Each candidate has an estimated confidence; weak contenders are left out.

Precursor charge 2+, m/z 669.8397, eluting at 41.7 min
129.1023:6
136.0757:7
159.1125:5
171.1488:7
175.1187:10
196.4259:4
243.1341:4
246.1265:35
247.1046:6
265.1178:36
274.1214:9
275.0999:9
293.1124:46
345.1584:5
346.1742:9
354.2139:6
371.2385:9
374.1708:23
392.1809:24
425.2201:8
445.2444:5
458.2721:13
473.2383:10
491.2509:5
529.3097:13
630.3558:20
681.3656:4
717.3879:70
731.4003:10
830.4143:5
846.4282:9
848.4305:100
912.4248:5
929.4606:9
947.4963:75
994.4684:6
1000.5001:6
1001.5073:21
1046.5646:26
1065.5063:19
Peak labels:
m/z 848.4305: y(8)
m/z 947.4963: y(9)
m/z 717.3879: y(7)
m/z 293.1124: b(2)
m/z 265.1178: a(2)
m/z 1046.5646: y(10)
m/z 392.1809: b(3)
m/z 374.1708: b(3)-H2O
m/z 630.3558: y(6)
m/z 529.3097: y(5)
m/z 458.2721: y(4)
m/z 473.2383: b(4)-H2O
m/z 175.1187: y(1)
m/z 275.0999: b(2)-H2O
m/z 371.2385: y(3)
m/z 136.0757: immonium Y
m/z 354.2139: y(3)-NH3
m/z 491.2509: b(4)
m/z 830.4143: y(8)-H2O
Candidate peptides:
  EYVVMSTASPVR	high, 99%
PTMs: none; Molecular formula: C58H95N15O19S; Monoisotopic mass: 1337.6649 Da; Precursor mass error: -0.1 ppm; Bond coverage: 9 of 11; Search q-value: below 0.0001; Protein match: Uncharacterized protein (SMACR_07603, A0A8S8ZY62); Protein positions: 287-298; Taxon: Sordaria macrospora; Observed mass: 1337.665 Da

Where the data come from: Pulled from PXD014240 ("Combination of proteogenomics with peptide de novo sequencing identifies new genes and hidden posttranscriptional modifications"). Sampled organism(s): Sordaria macrospora. Sample details: strain: R19027 (wild type); genotype: wild type; genome: PRJNA391581; material: mycelium; time: 7 days; medium: BMM liquid medium; method: trypsin digestion, pH 8. Protease for the digest: trypsin.